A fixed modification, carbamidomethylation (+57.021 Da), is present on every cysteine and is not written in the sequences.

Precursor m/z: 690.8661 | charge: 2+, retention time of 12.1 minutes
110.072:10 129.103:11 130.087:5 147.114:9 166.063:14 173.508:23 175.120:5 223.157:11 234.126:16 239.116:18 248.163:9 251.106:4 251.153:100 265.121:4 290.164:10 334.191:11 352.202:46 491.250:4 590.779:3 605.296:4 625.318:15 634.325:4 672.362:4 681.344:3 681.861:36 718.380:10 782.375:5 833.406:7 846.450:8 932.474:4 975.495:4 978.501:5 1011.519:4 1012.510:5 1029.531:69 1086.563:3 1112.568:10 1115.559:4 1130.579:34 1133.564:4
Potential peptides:
* LHTPVDLNNETK	almost certain, 99%
Modifications: none | Source protein: 5-methyltetrahydropteroyltriglutamate--homocysteine methyltransferase (MET6, P05694) | Protein positions: 338-349 | Species: Saccharomyces cerevisiae | Measured neutral mass: 1379.718 Da | Cleavage: one end was not made by the enzyme
Peaks accounted for: 147.114 y1, 248.163 y2, 491.250 y4, 605.296 y5, 718.380 y6, 833.406 y7, 932.474 y8, 1029.531 y9, 1130.579 y10, 634.325 y11++, 251.153 b2, 352.202 b3, 1133.564 b10, 129.103 y1-H2O, 130.087 y1-NH3, 1011.519 y9-H2O, 1012.510 y9-NH3, 1112.568 y10-H2O, 625.318 y11-H2O++, 334.191 b3-H2O, 1115.559 b10-H2O, 223.157 a2, 681.861 prec-H2O++, 239.116 int(HT), 110.072 imm. H

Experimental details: This sample is of Saccharomyces cerevisiae origin. Recorded for this sample: method: nano C18 LC, Orbitrap Fusion DDA, label-free. The digest was prepared with trypsin. The method of fragmentation was HCD.